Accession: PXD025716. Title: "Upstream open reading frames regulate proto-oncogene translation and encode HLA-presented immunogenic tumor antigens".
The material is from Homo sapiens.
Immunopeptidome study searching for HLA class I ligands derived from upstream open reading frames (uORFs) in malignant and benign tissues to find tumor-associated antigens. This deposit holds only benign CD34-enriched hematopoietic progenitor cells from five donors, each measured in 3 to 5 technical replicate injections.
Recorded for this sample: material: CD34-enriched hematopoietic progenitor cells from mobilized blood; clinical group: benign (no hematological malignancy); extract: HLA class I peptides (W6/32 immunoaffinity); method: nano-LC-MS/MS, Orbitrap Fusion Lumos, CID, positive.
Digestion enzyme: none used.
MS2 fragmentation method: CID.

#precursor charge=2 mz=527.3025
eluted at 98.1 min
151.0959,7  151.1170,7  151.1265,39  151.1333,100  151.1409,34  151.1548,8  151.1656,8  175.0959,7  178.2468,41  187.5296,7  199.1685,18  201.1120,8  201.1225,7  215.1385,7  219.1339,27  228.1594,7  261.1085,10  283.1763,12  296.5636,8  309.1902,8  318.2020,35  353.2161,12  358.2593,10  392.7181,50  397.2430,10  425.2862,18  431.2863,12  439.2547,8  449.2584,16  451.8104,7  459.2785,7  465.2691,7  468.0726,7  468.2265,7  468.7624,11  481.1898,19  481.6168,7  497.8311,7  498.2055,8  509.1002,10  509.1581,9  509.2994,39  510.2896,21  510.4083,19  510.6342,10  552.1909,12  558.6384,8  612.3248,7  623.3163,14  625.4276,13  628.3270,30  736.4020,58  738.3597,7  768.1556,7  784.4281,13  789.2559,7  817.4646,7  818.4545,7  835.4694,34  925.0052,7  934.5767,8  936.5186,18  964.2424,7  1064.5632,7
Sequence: TIFNFIVTV - firm
Molecular formula: C52H80N10O13
Intensity explained: 22%
Cleavages seen: 5 of 8
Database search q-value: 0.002
Species: Homo sapiens
Measured neutral mass: 1052.590 Da
Stretches of unproven order: T1-I2, F3-F5
Annotation: y2-H2O (201.12), b2 (215.14), y2 (219.13), y3 (318.20), y4 (431.29), b5 (623.32), b6 (736.40), b7-H2O (817.46), b7 (835.47), b8 (936.52)